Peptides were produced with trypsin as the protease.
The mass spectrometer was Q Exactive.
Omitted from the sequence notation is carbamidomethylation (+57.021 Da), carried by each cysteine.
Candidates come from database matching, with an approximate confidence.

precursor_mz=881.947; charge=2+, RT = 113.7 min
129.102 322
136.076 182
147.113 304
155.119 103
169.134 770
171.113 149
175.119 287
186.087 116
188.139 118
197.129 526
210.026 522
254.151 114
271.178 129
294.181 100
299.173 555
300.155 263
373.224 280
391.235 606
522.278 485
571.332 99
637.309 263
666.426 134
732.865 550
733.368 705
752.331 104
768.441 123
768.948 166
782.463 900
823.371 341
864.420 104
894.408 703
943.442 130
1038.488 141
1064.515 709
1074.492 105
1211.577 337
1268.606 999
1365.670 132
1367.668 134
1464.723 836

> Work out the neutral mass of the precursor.
First m/z − 1.00728, then × 2: 1761.879 Da.

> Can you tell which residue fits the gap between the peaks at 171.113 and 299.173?
gap=128.060; residue=glutamine (Q); residue mass=128.059

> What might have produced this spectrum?
IGQPVGFGIAADDMPFK
Match confidence: 99%

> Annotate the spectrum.
y1 at 147.113; y2 at 294.181; y3 at 391.235; y4 at 522.278; y5 at 637.309; y6 at 752.331; y7 at 823.371; y8 at 894.408; y10 at 1064.515; y11 at 1211.577; y12 at 1268.606; y13 at 1367.668; y14 at 1464.723; y14²⁺ at 732.865; b2 at 171.113; b3 at 299.173; y1-H2O at 129.102; y3-H2O at 373.224; a3 at 271.178; PV-CO internal at 169.134; GQ internal at 186.087; PV internal at 197.129; PVG internal at 254.151; y14²⁺+i at 733.368

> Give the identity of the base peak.
The peak at m/z 1268.606 is the ion y12, which here means the last 12 residues (GFGIAADDMPFK), charge 1+.

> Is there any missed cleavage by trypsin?
None present.

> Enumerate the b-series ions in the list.
b2 and b3.

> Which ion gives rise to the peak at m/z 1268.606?
m/z 1268.606 is y12: the last 12 residues (GFGIAADDMPFK), charge 1+.